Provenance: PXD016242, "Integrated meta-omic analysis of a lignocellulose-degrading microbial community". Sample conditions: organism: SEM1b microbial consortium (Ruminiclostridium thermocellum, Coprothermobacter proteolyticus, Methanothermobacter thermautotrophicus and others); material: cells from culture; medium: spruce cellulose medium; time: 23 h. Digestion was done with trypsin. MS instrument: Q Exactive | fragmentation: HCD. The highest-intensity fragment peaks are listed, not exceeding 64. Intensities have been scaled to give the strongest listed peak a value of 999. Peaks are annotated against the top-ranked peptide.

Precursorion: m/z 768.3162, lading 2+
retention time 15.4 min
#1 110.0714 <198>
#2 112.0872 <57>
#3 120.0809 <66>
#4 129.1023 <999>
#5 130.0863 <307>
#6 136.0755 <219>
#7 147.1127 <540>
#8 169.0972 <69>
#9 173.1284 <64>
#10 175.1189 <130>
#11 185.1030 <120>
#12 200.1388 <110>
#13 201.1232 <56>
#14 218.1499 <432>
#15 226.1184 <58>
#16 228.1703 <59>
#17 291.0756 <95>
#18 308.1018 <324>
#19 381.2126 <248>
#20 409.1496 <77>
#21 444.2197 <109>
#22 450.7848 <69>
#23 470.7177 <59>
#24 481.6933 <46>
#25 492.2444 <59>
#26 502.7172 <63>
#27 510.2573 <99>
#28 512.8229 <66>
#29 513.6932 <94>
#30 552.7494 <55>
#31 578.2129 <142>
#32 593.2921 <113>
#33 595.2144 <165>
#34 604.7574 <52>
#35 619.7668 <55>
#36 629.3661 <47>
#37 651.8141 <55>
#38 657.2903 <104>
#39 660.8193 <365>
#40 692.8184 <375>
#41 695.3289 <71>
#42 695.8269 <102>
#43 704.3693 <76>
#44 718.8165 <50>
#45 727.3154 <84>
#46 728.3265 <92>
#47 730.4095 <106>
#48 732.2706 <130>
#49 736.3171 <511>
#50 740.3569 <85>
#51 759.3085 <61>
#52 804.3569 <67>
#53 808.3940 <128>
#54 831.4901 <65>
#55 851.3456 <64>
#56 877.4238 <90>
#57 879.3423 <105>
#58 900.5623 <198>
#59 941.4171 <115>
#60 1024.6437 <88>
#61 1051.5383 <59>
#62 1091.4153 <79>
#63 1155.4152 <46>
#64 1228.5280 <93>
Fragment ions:
147.1127 → y(1)+
218.1499 → y(2)+
381.2126 → y(3)+
510.2573 → y(4)+
657.2903 → y(5)+
804.3569 → y(6)+
941.4171 → y(7)+
1228.5280 → y(10)+
692.8184 → y(11)++
308.1018 → b(2)+
409.1496 → b(3)+
595.2144 → b(5)+
732.2706 → b(6)+
879.3423 → b(7)+
513.6932 → b(8)++
1155.4152 → b(9)+
578.2129 → b(9)++
129.1023 → y(1)-H2O+
130.0863 → y(1)-NH3+
200.1388 → y(2)-H2O+
201.1232 → y(2)-NH3+
492.2444 → y(4)-H2O+
593.2921 → y(5)-CH4SO+
740.3569 → y(6)-CH4SO+
877.4238 → y(7)-CH4SO+
660.8193 → y(11)-CH4SO++
291.0756 → b(2)-NH3+
1091.4153 → b(9)-CH4SO+
851.3456 → a(7)+
736.3171 → parent-CH4SO++
759.3085 → parent-H2O++
444.2197 → int(RTGE)
110.0714 → H immonium
112.0872 → R-NH3 immonium
120.0809 → F immonium
136.0755 → Y immonium
Possible identities: {"C(+47.98)RTGEHFM(+15.99)EYAK": "very likely"}
PTMs: trioxidation on C1 and oxidation on M8; Elemental formula: C63H94N18O23S2; Cleavages seen: 10 of 11; Protein: Biotin and thiamin synthesis associated (Cthe_0654, A3DD60); Protein positions: 379-390; Organism: Acetivibrio thermocellus